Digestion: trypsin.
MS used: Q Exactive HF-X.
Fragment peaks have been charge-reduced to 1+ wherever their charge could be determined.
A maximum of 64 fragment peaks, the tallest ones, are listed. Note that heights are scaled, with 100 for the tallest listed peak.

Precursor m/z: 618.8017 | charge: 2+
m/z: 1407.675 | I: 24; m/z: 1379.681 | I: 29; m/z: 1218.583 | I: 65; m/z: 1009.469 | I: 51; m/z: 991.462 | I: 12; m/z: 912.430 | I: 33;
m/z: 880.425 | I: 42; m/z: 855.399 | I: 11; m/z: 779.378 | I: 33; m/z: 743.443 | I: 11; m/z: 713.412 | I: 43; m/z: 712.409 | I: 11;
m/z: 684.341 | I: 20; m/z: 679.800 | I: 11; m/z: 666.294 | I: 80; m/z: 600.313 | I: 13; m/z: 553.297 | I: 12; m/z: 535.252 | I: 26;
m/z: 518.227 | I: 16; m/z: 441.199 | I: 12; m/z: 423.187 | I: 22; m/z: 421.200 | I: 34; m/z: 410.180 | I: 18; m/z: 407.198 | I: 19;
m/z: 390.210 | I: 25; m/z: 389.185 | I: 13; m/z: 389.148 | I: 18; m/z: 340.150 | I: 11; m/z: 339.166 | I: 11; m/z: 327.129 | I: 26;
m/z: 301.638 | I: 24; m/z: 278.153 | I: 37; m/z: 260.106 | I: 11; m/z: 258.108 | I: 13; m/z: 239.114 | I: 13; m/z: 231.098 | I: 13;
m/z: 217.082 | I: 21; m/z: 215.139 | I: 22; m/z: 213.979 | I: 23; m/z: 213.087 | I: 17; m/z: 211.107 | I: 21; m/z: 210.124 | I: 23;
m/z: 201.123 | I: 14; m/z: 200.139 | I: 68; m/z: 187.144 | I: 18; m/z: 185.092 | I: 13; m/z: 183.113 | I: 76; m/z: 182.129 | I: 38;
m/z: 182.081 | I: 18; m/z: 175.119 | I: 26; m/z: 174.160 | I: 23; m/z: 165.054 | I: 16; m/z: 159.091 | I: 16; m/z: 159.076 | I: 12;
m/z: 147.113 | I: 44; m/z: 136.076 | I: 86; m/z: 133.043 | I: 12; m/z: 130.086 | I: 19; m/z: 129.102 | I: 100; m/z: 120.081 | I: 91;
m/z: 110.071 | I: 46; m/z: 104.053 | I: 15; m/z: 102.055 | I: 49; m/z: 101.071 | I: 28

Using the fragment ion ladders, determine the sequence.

With m/z 618.8017 and charge 2+, the precursor has a neutral mass of 1235.589 Da.

We read the y series from the C-terminus, starting from water plus a proton (19.018):
y1 147.113: +128.095 = K
y2 278.153: +131.040 = M
y3 407.198: +129.045 = E
y4 535.252: +128.054 = Q
y5 666.294: +131.042 = M
y6 779.378: +113.084 = L/I
y7 880.425: +101.047 = T
y8 1009.469: +129.044 = E
Final y -> MH+: 227.13 = a gap consistent with A + R, or L/I + N, or Q + V

So far the sequence reads <gap 227.13>ETLMQEMK, with masses in place of the unread parts. Any L could be I.

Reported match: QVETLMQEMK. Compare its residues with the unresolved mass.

QV weighs 227.127, for the gap of 227.13.
The peptide's calculated mass is 1235.589 Da.

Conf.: very high, 99%
Fragment matches:
y1: 147.113
y2: 278.153
y3: 407.198
y4: 535.252
y5: 666.294
y6: 779.378
y7: 880.425
y8: 1009.469
y1-H2O: 129.102
y1-NH3: 130.086
y3-H2O: 389.185
y4-NH3: 518.227
y8-H2O: 991.462
b2-H2O: 210.124
b2-NH3: 211.107
b3-H2O: 339.166
b3-NH3: 340.150
b4-NH3: 441.199
b5-H2O: 553.297
b6-H2O: 684.341
a1: 101.071
a2: 200.139
int MQE: 389.148
E immonium: 102.055
M immonium: 104.053